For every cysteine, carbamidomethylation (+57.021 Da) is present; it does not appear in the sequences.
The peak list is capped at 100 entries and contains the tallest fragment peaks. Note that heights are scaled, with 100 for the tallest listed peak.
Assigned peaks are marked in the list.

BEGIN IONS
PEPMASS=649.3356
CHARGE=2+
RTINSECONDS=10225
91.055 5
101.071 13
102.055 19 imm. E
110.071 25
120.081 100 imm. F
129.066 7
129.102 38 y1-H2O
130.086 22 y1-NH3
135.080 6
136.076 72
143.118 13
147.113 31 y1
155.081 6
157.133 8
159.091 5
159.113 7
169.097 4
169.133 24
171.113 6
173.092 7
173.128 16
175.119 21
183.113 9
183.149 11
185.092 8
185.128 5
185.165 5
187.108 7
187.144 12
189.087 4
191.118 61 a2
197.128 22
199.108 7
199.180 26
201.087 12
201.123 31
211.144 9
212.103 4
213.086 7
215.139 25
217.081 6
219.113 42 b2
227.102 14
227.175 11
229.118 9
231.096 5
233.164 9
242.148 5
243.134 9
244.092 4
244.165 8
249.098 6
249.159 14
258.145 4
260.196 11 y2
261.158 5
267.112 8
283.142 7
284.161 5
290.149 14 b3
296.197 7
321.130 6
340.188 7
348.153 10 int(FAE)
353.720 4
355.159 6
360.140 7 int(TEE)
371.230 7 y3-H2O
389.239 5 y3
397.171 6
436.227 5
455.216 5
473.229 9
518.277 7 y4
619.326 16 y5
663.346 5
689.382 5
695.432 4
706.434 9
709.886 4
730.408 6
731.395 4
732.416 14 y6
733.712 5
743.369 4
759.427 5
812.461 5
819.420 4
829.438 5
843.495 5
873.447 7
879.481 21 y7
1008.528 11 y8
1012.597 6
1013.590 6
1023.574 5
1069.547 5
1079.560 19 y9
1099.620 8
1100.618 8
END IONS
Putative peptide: AFAEFLTEEIK
Assignment confidence: very strong
Chemical formula: C61H92N12O19 | Calculated mass: 1296.6602 Da | Precursor mass error: -2.7 ppm | Backbone bonds with an ion: 9 of 10 | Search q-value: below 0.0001 | Organism: Danio rerio | Measured neutral mass: 1296.657 Da | Order taken from the database: A1-F2

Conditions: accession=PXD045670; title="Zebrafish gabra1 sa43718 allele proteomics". Sampled organism(s): Danio rerio. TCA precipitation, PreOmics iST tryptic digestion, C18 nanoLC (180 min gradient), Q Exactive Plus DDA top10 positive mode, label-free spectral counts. The sample: material: whole brain homogenate. Cleaved with trypsin.